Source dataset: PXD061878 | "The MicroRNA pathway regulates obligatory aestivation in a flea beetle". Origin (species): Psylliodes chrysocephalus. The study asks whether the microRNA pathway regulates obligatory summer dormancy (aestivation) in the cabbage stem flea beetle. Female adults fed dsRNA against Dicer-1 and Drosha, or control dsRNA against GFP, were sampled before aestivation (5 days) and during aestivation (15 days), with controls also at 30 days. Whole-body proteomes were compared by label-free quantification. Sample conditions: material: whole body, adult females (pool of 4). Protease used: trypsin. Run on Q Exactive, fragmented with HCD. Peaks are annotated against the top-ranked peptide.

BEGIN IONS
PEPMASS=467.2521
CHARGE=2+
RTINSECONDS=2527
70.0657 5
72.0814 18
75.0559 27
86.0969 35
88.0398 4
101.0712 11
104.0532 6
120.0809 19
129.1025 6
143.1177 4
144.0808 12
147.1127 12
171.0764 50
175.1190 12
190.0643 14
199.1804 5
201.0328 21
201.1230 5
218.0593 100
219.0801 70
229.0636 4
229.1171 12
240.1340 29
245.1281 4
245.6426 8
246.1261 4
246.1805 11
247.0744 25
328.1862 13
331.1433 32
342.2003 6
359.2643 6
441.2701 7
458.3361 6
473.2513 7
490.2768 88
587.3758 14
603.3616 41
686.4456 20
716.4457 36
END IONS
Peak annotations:
y_1 +R	175.1190
y_4 +PFA	490.2768
y_4^2	245.6426
y_5 +L	603.3616
y_6 +I	716.4457
b_2 +GC[Carbamidomethyl]	218.0593
b_3 +I	331.1433
y_4-NH3	473.2513
a_2	190.0643
internal PF	245.1281
immonium P	70.0657
immonium L/I	86.0969
immonium F	120.0809
Possible peptides:
* GC[Carbamidomethyl]ILPFAR 0.98
Chemical formula: C42H68N12O10S
Calculated monoisotopic mass: 932.4902 Da
Bond coverage: 4 of 7
Protein match: Saccharopine dehydrogenase (NAD(+), L-glutamate-forming) (PSYICH_LOCUS3870, A0A9P0CQT4)
Neutral mass: 932.490 Da
Further peaks fit a co-eluting peptide: DMVEVIVK [z=2] - y_1 147.1127, y_2 246.1805, b_2 247.0744, y_3 359.2643, y_4 458.3361, y_5 587.3758, y_6 686.4456